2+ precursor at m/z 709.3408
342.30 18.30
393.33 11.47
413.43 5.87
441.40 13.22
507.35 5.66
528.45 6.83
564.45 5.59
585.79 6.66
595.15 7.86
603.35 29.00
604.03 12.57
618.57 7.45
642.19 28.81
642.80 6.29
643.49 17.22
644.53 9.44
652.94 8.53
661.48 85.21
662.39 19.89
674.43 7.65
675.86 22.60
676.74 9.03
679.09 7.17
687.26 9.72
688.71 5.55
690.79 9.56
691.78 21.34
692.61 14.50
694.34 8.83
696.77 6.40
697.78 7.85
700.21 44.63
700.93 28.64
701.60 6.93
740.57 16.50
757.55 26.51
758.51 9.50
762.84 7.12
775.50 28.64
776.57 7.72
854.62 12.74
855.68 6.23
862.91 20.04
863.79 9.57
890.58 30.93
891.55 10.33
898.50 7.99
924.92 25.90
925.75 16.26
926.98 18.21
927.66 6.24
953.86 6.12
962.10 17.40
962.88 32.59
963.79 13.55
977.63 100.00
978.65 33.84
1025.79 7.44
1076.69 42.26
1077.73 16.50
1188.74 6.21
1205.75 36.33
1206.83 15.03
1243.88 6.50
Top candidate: IVEVSDNPGNSMR
Estimated probability: 99%
Next best: none
Modifications: none | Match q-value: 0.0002 | Observed mass: 1416.667 Da
Fragment ions:
342.30: b3+
393.33: y3+
413.43: a4+
441.40: b4+
507.35: y4+
528.45: b5+
564.45: y5+
603.35: y11++
643.49: b6+
644.53: b6+ isotope
652.94: y12++
661.48: y6+
662.39: y6+ isotope
700.21: precursor-H2O++
740.57: b7-NH3+
757.55: b7+
775.50: y7+
776.57: y7+ isotope
854.62: b8+
855.68: b8+ isotope
890.58: y8+
891.55: y8+ isotope
977.63: y9+
978.65: y9+ isotope
1025.79: b10+
1076.69: y10+
1077.73: y10+ isotope
1188.74: y11-NH3+
1205.75: y11+
1206.83: y11+ isotope
1243.88: b12+

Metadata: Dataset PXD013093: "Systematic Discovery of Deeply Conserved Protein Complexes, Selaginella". Material from Selaginella moellendorffii was analysed. The sample: run type: fraction series; material: green tissue; extract: native protein extract, size exclusion chromatography; fraction: SEC fraction 23. Cleaved with trypsin. Recorded on Orbitrap Fusion Lumos. MS2 resolution: low (0.5 m/z tolerance).